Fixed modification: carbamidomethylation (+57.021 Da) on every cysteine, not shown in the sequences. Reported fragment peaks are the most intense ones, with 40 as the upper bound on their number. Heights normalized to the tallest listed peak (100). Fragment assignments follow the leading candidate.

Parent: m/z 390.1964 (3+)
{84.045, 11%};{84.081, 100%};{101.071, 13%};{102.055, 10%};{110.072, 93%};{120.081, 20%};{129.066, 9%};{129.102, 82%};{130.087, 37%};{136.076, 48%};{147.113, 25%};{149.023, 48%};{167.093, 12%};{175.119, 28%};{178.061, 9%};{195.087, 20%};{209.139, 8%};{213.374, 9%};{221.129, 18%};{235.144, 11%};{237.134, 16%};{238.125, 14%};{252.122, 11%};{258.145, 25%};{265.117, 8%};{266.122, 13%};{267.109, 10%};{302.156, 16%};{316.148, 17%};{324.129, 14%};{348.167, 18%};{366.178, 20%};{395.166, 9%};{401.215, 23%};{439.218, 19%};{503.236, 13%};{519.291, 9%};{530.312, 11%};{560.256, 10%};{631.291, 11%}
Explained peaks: none
Peptide matches: not identified
Neutral mass: 1167.567 Da

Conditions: Origin (species): Hyphomicrobium sp. MC8b. Digestion enzyme: trypsin. Mass spectrometer used: Q Exactive HF.